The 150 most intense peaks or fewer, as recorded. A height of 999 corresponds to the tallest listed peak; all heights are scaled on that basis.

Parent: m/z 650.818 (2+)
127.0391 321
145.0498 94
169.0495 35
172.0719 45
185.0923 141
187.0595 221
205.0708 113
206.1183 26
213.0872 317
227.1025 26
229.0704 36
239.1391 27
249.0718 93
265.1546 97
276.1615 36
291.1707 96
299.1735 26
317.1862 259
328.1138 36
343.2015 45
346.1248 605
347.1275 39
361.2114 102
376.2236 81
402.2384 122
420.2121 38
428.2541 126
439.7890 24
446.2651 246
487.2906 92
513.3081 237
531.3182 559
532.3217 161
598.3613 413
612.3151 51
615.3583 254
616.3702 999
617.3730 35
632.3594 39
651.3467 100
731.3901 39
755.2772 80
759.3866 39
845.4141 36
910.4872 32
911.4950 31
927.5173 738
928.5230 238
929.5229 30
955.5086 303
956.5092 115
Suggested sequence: GNANVRFPVPDD 99%
Formula: C56H85N17O19
Calculated mass: 1299.6208 Da
Share of listed intensity explained: 30%
Cleavages seen: 6 of 11
Neutral mass: 1299.621 Da
Peak labels: b2 (172.07) | y2 (249.07) | y3-H2O (328.11) | y3 (346.12) | y3 isotope (347.13) | b8-NH3++ (420.21) | b6 (612.32) | a7 (731.39) | b7 (759.39) | y7 (845.41) | a9 (927.52) | a9 isotope (928.52) | a9 2nd isotope (929.52) | b9 (955.51) | b9 isotope (956.51)

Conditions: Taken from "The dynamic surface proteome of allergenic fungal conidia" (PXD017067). Sample conditions: material: resting conidia. Digestion: trypsin. Instrument used: Q Exactive.